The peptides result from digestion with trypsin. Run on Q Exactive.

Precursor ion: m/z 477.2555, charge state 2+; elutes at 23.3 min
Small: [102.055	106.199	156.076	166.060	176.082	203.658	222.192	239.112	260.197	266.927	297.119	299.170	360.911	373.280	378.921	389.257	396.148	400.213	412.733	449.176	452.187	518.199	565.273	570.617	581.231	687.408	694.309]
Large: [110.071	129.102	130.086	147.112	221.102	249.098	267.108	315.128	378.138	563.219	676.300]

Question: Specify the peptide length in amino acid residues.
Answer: 8 amino acid residues.

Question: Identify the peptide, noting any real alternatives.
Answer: EHEANLIK, very high, 99%

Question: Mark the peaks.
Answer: 563.219 b(5)-H2O; 249.098 b(2)-H2O; 110.071 immonium H; 147.112 y(1); 130.086 y(1)-NH3; 267.108 b(2); 129.102 y(1)-H2O; 676.300 b(6)-H2O; 378.138 b(3)-H2O; 315.128 internal EAN; 581.231 b(5); 687.408 y(6); 297.119 internal EAN-H2O; 260.197 y(2); 694.309 b(6); 449.176 b(4)-H2O; 452.187 internal HEAN; 396.148 b(3); 412.733 y(7)(2+); 102.055 a(1); 299.170 internal ANL; 373.280 y(3); 239.112 a(2)

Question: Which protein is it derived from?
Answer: Glutamate dehydrogenase (gluD, A0A0B7GUB4, Treponema phagedenis), residues 307 to 314; the same sequence is also encoded elsewhere (other genes: 1).

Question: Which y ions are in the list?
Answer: y1, y2, y3, y6 and y7.

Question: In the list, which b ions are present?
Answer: b2, b3, b5 and b6.

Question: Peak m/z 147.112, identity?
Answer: m/z 147.112 is due to y(1), that is, the last residue (K), charge 1+.